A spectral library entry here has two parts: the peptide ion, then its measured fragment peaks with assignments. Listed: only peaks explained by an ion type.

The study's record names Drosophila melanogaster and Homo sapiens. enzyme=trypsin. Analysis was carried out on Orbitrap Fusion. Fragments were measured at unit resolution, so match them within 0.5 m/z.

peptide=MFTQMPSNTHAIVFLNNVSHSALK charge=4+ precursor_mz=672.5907
120.07 46 [imm(F)],
129.13 26 [y1-H2O],
147.10 22 [y1],
251.10 100 [a2],
260.15 13 [y2],
279.08 32 [b2],
380.11 14 [b3],
418.26 13 [y4],
485.38 15 [y9++],
537.30 12 [y5-H2O],
624.22 12 [y6-H2O or b11++],
642.29 60 [y6],
643.33 17 [y6 13C],
683.76 55 [y19+++],
727.56 29 [y20+++],
741.33 12 [y7],
803.55 12 [b14++],
825.90 12 [y15++],
855.33 13 [y8],
951.54 17 [y9-H2O],
969.41 23 [y9],
970.43 16 [y9 13C],
976.58 12 [y18++],
1025.20 98 [y19++],
1082.49 15 [y10],
1090.74 34 [y20++]
Match confidence: high, 99%

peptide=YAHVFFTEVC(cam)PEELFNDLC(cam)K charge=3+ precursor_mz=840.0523
120.08 39 [imm(F)],
147.09 18 [y1],
307.17 50 [y2],
372.16 55 [b3],
420.24 26 [y3],
471.16 47 [b4],
472.15 19 [b4 13C],
498.19 24 [b8++],
535.17 20 [y4],
618.28 43 [b5],
619.29 23 [b5 13C],
632.60 72 [y10++],
649.22 52 [y5],
650.15 19 [y5 13C],
713.27 27 [y11++],
765.28 45 [b6],
766.32 23 [b6 13C],
796.29 86 [y6],
797.27 41 [y6 13C],
848.31 23 [b7-H2O],
849.33 16 [b7-H2O 13C],
866.29 21 [b7],
909.39 63 [y7],
910.38 27 [y7 13C],
995.36 100 [b8],
996.29 61 [b8 13C],
1020.39 16 [y8-H2O],
1038.33 53 [y8],
1039.30 32 [y8 13C],
1094.41 68 [b9],
1095.40 50 [b9 13C],
1167.40 18 [y9],
1168.38 15 [y9 13C],
1254.45 16 [b10],
1264.46 63 [y10],
1265.46 44 [y10 13C]
Match confidence: high, 99%